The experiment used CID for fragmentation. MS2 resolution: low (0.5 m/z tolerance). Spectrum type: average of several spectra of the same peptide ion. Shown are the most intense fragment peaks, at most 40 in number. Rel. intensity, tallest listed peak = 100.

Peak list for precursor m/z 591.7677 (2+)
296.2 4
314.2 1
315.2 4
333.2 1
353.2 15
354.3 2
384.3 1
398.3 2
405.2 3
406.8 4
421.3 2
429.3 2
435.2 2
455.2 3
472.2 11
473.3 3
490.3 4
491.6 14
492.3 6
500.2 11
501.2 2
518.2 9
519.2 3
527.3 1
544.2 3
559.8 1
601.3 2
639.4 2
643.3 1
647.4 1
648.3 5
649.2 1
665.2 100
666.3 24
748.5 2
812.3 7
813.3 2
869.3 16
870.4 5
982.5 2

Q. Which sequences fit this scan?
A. EALGFPM(+15.99)C(+57.02)NK
Estimated confidence: 99%
Other candidates: -

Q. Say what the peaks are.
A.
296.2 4 b3-H2O
314.2 1 n/a
315.2 4 n/a
333.2 1 n/a
353.2 15 b4-H2O
354.3 2 b4-H2O 13C
384.3 1 n/a
398.3 2 n/a
405.2 3 n/a
406.8 4 y6++
421.3 2 y3
429.3 2 n/a
435.2 2 y7++
455.2 3 n/a
472.2 11 n/a
473.3 3 n/a
490.3 4 a5
491.6 14 y8++
492.3 6 n/a
500.2 11 b5-H2O
501.2 2 b5-H2O 13C
518.2 9 b5
519.2 3 b5 13C
527.3 1 n/a
544.2 3 n/a
559.8 1 n/a
601.3 2 n/a
639.4 2 n/a
643.3 1 n/a
647.4 1 n/a
648.3 5 y5-NH3
649.2 1 y5-NH3 13C
665.2 100 y5
666.3 24 y5 13C
748.5 2 n/a
812.3 7 y6
813.3 2 y6 13C
869.3 16 y7
870.4 5 y7 13C
982.5 2 y8

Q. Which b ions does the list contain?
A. b5.

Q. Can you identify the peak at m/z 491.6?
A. The signal at m/z 491.6 is annotated y8++: the last 8 residues (LGFPMCNK), charge 2+.

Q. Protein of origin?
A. Glycine--tRNA ligase alpha subunit (glyQ, P00960), residues 292 to 301.